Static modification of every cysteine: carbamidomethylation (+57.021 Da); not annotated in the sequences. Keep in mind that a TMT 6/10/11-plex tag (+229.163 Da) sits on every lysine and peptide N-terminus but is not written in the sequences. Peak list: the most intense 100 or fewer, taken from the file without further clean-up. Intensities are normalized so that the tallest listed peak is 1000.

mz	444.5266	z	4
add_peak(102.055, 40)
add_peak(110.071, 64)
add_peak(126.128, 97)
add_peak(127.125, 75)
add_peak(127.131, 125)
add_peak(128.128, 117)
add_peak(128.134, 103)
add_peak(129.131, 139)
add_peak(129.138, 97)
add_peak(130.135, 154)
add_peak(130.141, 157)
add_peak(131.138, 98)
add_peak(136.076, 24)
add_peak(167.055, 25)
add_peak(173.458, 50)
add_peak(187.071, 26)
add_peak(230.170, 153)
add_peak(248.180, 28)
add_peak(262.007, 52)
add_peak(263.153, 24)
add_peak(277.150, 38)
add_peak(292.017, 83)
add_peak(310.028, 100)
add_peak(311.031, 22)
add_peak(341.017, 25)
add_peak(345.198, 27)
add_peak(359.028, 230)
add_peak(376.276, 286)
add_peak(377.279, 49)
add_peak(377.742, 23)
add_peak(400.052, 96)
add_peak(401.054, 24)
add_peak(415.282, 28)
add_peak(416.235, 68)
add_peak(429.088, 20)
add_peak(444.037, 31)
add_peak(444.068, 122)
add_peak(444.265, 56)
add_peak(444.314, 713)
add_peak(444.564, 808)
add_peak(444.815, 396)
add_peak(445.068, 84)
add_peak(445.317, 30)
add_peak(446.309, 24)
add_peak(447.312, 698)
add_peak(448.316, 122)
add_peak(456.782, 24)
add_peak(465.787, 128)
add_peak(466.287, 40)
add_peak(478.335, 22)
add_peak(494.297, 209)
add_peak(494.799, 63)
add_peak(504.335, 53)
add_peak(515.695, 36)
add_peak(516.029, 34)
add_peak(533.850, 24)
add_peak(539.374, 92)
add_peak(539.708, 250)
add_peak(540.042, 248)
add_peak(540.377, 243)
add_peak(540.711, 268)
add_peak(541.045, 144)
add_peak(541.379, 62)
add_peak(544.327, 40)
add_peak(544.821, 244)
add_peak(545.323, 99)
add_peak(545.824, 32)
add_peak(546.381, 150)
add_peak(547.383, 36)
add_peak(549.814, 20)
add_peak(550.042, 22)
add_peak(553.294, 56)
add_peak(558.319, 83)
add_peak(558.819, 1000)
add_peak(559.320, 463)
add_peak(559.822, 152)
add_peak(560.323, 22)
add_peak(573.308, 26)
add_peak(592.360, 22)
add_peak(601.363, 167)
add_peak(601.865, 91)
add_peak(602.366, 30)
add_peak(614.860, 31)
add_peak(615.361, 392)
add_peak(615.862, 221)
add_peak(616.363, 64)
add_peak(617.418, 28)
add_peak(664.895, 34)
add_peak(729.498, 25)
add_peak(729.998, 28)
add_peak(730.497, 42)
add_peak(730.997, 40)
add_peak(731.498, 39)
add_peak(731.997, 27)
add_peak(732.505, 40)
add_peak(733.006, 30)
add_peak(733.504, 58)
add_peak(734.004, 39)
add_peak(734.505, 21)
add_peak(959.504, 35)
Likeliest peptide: DVEKGELVAK
How sure: very strong
PTMs: only the fixed ones
Formula: C71[13C]12H142N15[15N]3O23
Calculated monoisotopic mass: 1774.0809 Da
Bond coverage: 8 of 9
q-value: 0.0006
Observed mass: 1774.077 Da
Residues whose order the peaks leave open: V2-E3
Labelled peaks: 102.055 imm. E, 126.128 reporter ion, 127.125 reporter ion, 127.131 reporter ion, 128.128 reporter ion, 128.134 reporter ion, 129.131 reporter ion, 129.138 reporter ion, 130.135 reporter ion, 130.141 reporter ion, 131.138 reporter ion, 187.071 int GE, 230.170 whole tag, 345.198 b(1), 376.276 y(1), 377.279 y(1) isotope, 447.312 y(2), 448.316 y(2) isotope, 456.782 b(4)-H2O²⁺, 465.787 b(4)²⁺, 466.287 b(4)²⁺ isotope, 494.297 b(5)²⁺, 494.799 b(5)²⁺ isotope, 544.327 int EKG, 546.381 y(3), 547.383 y(3) isotope, 549.814 b(6)-H2O²⁺, 558.819 b(6)²⁺, 559.320 b(6)²⁺ isotope, 559.822 b(6)²⁺ 2nd isotope, 560.323 b(6)²⁺ 3rd isotope, 573.308 b(3), 615.361 b(7)²⁺, 615.862 b(7)²⁺ isotope, 616.363 b(7)²⁺ 2nd isotope, 664.895 b(8)²⁺

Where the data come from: Material from Homo sapiens was analysed. Experimental condition: material: sperm from semen; clinical group: normal. The peptides result from digestion with trypsin. The instrument was Orbitrap Fusion, and the fragmentation method was HCD.